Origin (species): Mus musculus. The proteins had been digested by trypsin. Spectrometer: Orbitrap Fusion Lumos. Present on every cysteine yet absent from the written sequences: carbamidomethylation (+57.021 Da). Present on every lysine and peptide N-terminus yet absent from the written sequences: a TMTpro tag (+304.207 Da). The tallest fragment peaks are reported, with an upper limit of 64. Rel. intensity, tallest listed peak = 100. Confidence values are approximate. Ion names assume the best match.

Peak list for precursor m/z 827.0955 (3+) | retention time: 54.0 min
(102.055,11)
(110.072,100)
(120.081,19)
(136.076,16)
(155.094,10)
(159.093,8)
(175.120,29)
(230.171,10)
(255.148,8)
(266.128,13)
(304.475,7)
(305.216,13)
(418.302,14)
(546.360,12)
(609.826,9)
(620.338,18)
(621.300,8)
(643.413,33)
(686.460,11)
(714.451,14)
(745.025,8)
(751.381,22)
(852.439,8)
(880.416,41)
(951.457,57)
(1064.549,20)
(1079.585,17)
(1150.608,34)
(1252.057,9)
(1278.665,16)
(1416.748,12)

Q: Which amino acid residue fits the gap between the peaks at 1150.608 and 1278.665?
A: The step is 128.057; glutamine (Q) has residue mass 128.059 and matches it.

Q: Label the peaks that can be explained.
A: y1 +R (175.120), y5 (643.413), y9 (1079.585), y10 +A (1150.608), y11 +Q (1278.665), b2 +EW (620.338), b3 +M (751.381), b4 +E (880.416), b5 +A (951.457), b6 +I (1064.549), internal HQ (266.128), E immonium (102.055), H immonium (110.072), Y immonium (136.076), W immonium (159.093), cleaved tag (305.216)

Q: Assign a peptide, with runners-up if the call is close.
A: EWMEAIHQASYADILIER
Estimated probability: 99%

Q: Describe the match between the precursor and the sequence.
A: The calculated m/z comes out at 827.0919, for an error of +4.4 ppm.